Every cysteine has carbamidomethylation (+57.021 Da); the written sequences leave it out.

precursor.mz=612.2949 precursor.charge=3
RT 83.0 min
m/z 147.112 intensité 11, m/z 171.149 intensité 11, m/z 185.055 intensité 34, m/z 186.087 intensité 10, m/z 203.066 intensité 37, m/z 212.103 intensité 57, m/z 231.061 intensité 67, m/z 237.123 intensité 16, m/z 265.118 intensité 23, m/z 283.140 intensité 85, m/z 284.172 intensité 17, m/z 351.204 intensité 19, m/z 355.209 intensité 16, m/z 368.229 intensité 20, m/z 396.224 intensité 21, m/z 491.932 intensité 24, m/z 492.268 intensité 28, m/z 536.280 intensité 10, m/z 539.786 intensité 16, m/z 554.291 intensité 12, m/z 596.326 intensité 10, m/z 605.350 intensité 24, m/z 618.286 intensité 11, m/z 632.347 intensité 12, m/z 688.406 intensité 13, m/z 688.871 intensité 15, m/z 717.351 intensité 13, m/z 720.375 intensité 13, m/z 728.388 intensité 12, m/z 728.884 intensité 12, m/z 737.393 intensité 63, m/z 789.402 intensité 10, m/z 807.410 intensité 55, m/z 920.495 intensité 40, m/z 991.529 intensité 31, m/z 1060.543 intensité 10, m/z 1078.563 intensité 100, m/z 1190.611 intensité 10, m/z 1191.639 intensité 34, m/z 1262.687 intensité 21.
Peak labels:
147.112  y1 +K
284.172  y2 +H
355.209  y3 +A
492.268  y4 +H
605.350  y5 +L
720.375  y6 +D
807.410  y7 +S
920.495  y8 +L
991.529  y9 +A
1078.563  y10 +S
539.786  y10++
1191.639  y11 +L
596.326  y11++
1262.687  y12 +A
688.871  y13++ +N
737.393  y14++ +P
491.932  y14+++
231.061  b2 +DD
789.402  y7-H2O
1060.543  y10-H2O
728.388  y14-H2O++
728.884  y14-NH3++
203.066  a2
186.087  internal-NA
212.103  internal-PN
283.140  internal-PNA
396.224  internal-PNAL
554.291  internal-PNALSA
What it could be:
#1 DDMPNALSALSDLHAHK (prob. 99%)
PTMs: none
Formula: C77H123N23O27S
Calculated monoisotopic mass: 1833.8679 Da
Intensity explained: 82%
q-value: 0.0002
Protein match: Hemoglobin subunit alpha (HBA1, P69905)
Observed mass: 1833.863 Da
Termini: one end was not made by the enzyme

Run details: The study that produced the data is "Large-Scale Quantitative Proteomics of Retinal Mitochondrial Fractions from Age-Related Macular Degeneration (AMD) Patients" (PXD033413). Sample origin: Homo sapiens. The sample: material: retinal pigment epithelium, organelle-enriched fraction; clinical group: early AMD (Minnesota Grading System stage 2). The proteins were cleaved with trypsin. Instrument: Orbitrap Fusion Lumos.